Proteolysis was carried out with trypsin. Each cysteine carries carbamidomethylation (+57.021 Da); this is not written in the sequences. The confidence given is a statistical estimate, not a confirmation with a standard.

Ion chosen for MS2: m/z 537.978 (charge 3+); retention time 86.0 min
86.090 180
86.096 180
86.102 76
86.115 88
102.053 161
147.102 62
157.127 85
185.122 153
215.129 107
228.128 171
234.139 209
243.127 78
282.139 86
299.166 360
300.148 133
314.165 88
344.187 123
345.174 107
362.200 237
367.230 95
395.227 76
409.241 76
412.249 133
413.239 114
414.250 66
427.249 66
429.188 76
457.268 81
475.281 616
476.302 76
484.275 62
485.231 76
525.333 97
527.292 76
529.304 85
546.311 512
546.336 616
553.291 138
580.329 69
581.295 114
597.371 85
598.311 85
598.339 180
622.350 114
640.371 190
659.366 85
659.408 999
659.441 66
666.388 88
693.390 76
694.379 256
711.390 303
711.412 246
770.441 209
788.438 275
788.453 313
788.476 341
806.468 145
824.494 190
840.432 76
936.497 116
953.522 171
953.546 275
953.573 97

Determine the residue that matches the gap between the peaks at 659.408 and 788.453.
With a residue mass of 129.043, glutamate (E) matches the gap of 129.045.

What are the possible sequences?
INALLDALELALQSK
Est. probability: 0.99
Alternative assignments: -

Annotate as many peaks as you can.
  659.41 y6
  475.28 y4
  546.34 y5
  299.17 b3
  788.45 y7
  694.38 b7-NH3
  711.41 b7
  362.20 y3
  234.14 y2
  770.44 y7-H2O
  824.49 b8
  640.37 b6
  86.10 immonium L/I
  953.52 b9
  228.13 b2
  102.05 immonium E
  806.47 b8-H2O
  300.15 int(LDA)
  412.25 b4
  344.19 y3-H2O
  936.50 b9-NH3
  622.35 b6-H2O
  413.24 int(ALLD)
  345.17 y3-NH3
  525.33 b5
  314.17 int(ALE)
  282.14 b3-NH3
  529.30 y5-NH3
  457.27 y4-H2O
  243.13 int(LE)
  395.23 b4-NH3
  429.19 int(DALE)
  693.39 b7-H2O
  427.25 int(ALEL)